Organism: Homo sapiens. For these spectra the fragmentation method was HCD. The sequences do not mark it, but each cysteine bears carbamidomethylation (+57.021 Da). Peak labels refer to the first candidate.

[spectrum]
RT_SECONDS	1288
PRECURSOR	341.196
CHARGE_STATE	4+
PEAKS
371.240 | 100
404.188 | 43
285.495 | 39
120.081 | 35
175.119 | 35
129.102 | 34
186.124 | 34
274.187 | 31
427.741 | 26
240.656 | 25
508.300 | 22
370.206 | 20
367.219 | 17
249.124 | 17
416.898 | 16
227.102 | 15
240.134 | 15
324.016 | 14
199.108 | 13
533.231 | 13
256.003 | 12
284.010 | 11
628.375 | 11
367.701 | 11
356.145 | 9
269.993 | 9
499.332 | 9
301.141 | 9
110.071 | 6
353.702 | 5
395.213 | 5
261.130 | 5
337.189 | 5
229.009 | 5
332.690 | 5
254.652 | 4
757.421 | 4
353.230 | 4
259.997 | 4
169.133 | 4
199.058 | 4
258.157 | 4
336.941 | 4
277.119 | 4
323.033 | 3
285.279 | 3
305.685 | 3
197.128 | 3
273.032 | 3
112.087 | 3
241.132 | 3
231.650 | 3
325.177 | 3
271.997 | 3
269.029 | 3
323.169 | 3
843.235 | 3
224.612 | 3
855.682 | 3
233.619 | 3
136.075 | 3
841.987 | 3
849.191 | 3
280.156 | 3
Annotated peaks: 175.119 y1 +R; 274.187 y2 +V; 499.332 y4 +KP; 628.375 y5 +E; 757.421 y6 +E; 427.741 y7²⁺ +P; 285.495 y7³⁺; 416.898 y10³⁺ +TRH; 371.240 b3 +LTR; 186.124 b3²⁺; 508.300 b4 +H; 254.652 b4²⁺; 367.701 b6²⁺ +PE; 305.685 y5-H2O²⁺; 370.206 y6-H2O²⁺; 197.128 b2-H2O; 353.230 b3-H2O; 336.941 prec-NH3⁴⁺; 199.108 PE-CO internal; 227.102 PE internal; 258.157 TR internal; 356.145 PEE internal; 395.213 TRH internal; 110.071 Imm-H; 112.087 Imm-R-NH3; 337.189 prec-NH3⁴⁺+i
Candidates, best first:
- LTRHPEEKPVR [99%]
Modified residues: none
Calculated monoisotopic mass: 1360.7575 Da
Explained intensity: 56%
Neutral mass: 1360.755 Da
Order not shown by the fragments: T2-R3, K8-P9